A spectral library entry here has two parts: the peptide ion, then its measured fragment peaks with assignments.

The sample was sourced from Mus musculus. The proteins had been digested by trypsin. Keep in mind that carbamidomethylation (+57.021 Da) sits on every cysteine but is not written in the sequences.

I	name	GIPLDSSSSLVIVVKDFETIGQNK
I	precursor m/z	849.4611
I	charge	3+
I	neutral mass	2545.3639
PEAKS
	120.081 / 23 Imm-F
	129.102 / 36 y1-H2O
	136.076 / 7
	143.118 / 43 a2
	147.113 / 6 y1
	171.113 / 10 b2
	175.118 / 6
	183.149 / 100 internal IP-CO
	211.144 / 37 internal IP
	233.164 / 6
	244.128 / 6 y2-NH3
	261.156 / 19 y2
	268.166 / 8 b3
	326.171 / 40 internal PLD
	413.204 / 10 internal PLDS
	443.730 / 8
	446.234 / 30 y4
	559.325 / 7 y5
	561.288 / 6
	590.306 / 9 y10^2+
	639.837 / 6 y11^2+
	643.349 / 7 y6-NH3
	660.368 / 16 y6
	666.409 / 13
	676.307 / 10
	689.875 / 7
	733.396 / 9
	745.917 / 7 y13^2+
	769.370 / 6
	771.387 / 6 y7-H2O
	786.761 / 7
	787.391 / 14
	789.407 / 12 y7
	790.905 / 13
	792.758 / 45 y22^3+
	795.446 / 8 y14^2+
	847.445 / 24
	878.483 / 32
	886.451 / 23
	888.467 / 6
	903.989 / 16
	936.477 / 14 y8
	939.014 / 7 y17^2+
	974.453 / 6
	977.522 / 20
	982.535 / 12 y18^2+
	999.536 / 13
	1006.581 / 13
	1026.051 / 18 y19^2+
	1051.503 / 33 y9
	1074.553 / 6 y20-H2O^2+
	1075.055 / 10 y20-NH3^2+
	1083.567 / 57 y20^2+
	1098.605 / 8
	1140.113 / 20 y21^2+
	1179.601 / 30 y10
	1188.642 / 12 y22^2+
	1231.544 / 32
	1278.669 / 27 y11
	1344.632 / 7
	1377.732 / 24 y12
	1490.822 / 19 y13
	1589.885 / 6 y14
	1590.890 / 7 y14 isotope
P(correct): 99%

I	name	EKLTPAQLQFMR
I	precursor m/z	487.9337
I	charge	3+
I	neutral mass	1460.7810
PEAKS
	101.071 / 43 Imm-Q
	102.055 / 13 a1
	104.053 / 10 Imm-M
	110.072 / 29
	115.087 / 9
	120.081 / 52 Imm-F
	129.066 / 12
	129.102 / 46
	130.086 / 13
	136.076 / 55
	141.102 / 13 internal PA-CO
	143.118 / 15
	144.081 / 23
	147.113 / 19
	158.092 / 13 y1-NH3
	159.092 / 9
	169.098 / 11 internal PA
	171.112 / 8
	173.128 / 29
	175.119 / 62 y1
	185.165 / 11
	187.144 / 7 internal LT-CO
	197.128 / 11 internal LT-H2O
	199.086 / 10
	199.180 / 22
	201.123 / 24
	215.139 / 7 internal LT
	240.133 / 13 b2-H2O
	242.149 / 15 internal QL
	244.165 / 8
	246.156 / 18
	258.145 / 11 b2
	262.165 / 13
	282.142 / 10
	289.132 / 11 y2-NH3
	297.155 / 21 internal PAQ
	306.159 / 15 y2
	311.680 / 7 b6-H2O^2+
	371.226 / 11 b3
	391.193 / 13
	402.712 / 7
	436.198 / 11 y3-NH3
	453.227 / 66 y3
	454.268 / 29 b4-H2O
	472.275 / 17 b4
	548.287 / 8
	551.320 / 13 b5-H2O
	563.277 / 13 y4-H2O
	564.259 / 29 y4-NH3
	581.286 / 100 y4
	603.318 / 9
	604.325 / 10
	622.357 / 20 b6-H2O
	640.374 / 11
	660.355 / 7
	661.372 / 7
	694.370 / 93 y5
	750.414 / 12 b7-H2O
	768.424 / 18 b7
	774.458 / 11
	805.400 / 28 y6-NH3
	811.357 / 8
	822.426 / 25 y6
	876.436 / 7 y7-NH3
P(correct): 99%